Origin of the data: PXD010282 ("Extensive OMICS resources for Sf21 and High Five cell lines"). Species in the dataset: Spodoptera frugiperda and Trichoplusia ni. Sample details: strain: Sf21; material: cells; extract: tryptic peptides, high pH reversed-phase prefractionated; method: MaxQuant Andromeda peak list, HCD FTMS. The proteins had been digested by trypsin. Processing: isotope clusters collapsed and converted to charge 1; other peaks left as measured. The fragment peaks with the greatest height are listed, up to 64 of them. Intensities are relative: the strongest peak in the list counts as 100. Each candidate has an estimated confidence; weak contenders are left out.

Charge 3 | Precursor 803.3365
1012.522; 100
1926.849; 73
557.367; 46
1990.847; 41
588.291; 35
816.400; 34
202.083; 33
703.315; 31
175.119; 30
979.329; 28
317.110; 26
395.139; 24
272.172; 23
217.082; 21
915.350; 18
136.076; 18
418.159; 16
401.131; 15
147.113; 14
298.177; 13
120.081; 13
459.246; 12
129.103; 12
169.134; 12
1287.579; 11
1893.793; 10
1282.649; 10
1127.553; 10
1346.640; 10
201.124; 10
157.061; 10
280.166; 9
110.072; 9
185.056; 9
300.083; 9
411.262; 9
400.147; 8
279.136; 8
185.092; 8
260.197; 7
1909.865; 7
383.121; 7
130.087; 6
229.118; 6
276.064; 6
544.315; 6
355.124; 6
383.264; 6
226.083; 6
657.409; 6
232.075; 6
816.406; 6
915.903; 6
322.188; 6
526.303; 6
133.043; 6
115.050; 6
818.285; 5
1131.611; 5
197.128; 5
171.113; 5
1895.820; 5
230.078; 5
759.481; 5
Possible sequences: {"SNDTPPGSMSM(ox)C(cam)DPVIDEHFR": "55%", "SNDTPPGSM(ox)SMC(cam)DPVIDEHFR": "45%"}
The fragments leave the site open.
Neutral mass: 2406.988 Da
Peak annotations (best match):
175.119 → y(1)
322.188 → y(2)
459.246 → y(3)
588.291 → y(4)
703.315 → y(5)
816.400 → y(6)
1012.522 → y(8)
1127.553 → y(9)
1287.579 → y(10)
1893.793 → y(16)
1990.847 → y(17)
202.083 → b(2)
317.110 → b(3)
418.159 → b(4)
1926.849 → y(17)-CH4SO
185.056 → b(2)-NH3
300.083 → b(3)-NH3
400.147 → b(4)-H2O
401.131 → b(4)-NH3
169.134 → int PV-CO
197.128 → int PV
201.124 → int ID-CO
217.082 → int DT
229.118 → int ID
230.078 → int ND
276.064 → int C(cam)D
110.072 → H immonium
120.081 → F immonium
133.043 → C(cam) immonium